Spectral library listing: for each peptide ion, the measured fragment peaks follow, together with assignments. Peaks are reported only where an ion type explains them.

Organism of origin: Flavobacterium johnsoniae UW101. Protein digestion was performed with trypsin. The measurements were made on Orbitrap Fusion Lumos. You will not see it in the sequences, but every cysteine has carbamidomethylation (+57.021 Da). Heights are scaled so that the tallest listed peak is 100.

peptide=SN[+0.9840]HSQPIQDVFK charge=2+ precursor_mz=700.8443
129.10 32 y1-18
130.09 7 y1-17
147.11 30 y1
225.10 14 int HS
253.09 6 int N[+0.9840]H
294.18 52 y2
312.13 17 a3
322.11 27 b3-18
339.20 11 int QPI
340.13 41 b3
343.16 7 int QDV
393.25 17 y3
409.15 22 b4-18
427.16 19 b4
454.23 27 int PIQD
496.21 7 b9-17^2
508.28 18 y4
537.21 24 b5-18
553.30 12 int PIQDV
555.22 22 b5
590.81 16 y10-18^2
599.81 10 y10^2
600.31 12 y10^2 iso1
636.34 20 y5
691.84 23 prec-18^2
692.34 37 prec-18^2 iso1
749.42 9 y6
846.47 100 y7
957.51 20 y8-17
974.53 8 y8
990.42 7 b9-18
1008.44 17 b9
1061.56 62 y9
1089.50 12 b10-18
Estimated probability: 98%

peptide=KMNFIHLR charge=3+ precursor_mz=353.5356
110.07 100 imm. H
158.09 9 y1-17
175.12 75 y1
213.13 47 y3^2
223.16 40 int IH-28
251.15 23 int IH
271.18 13 y2-17
288.20 89 y2
408.24 12 y3-17
425.26 85 y3
493.26 40 a4
521.25 52 b4
606.34 11 a5
634.33 10 b5
Estimated probability: 95%

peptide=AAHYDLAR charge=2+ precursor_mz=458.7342
110.07 84 imm. H
115.09 10 a2
143.08 6 b2
175.12 27 y1
209.10 15 int AH
262.13 14 b3-18
273.13 12 int HY-28
280.14 26 b3
301.13 11 int HY
359.24 38 y3
387.70 59 y6^2
423.21 10 y7^2
474.27 34 y4
637.33 100 y5
774.39 21 y6
Estimated probability: 99%